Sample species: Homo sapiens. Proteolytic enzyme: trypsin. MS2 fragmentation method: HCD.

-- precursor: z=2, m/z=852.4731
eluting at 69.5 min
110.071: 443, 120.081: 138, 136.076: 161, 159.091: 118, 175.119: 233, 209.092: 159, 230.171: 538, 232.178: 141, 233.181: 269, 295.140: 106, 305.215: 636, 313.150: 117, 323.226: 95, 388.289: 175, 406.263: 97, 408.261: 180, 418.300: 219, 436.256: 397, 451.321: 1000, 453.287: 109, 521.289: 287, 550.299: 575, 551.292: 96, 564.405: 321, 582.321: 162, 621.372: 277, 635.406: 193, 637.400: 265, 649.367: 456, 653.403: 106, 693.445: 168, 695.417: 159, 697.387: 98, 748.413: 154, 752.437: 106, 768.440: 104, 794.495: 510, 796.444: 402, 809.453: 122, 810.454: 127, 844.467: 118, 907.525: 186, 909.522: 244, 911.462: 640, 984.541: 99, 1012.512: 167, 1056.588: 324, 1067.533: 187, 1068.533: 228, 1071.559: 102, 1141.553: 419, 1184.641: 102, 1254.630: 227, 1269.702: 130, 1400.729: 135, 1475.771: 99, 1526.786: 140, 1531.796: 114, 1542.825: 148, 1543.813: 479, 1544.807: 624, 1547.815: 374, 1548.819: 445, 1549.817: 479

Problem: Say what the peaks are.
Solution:
ion	m/z
y1	451.321
tag ion	305.215
b2	521.289
y2	637.400
b7 M+1	1068.533
b7	1067.533
b4	748.413
imm F	120.081
y4 M+1	810.454
y4	809.453
imm W	159.091
b1	406.263

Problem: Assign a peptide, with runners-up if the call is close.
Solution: (+304.21)-TDLNFGDWK(+304.21)
Reliability: probable

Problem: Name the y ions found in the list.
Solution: y1, y2 and y4.

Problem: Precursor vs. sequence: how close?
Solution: The m/z should be 852.4661 in theory, so the error is +8.3 ppm.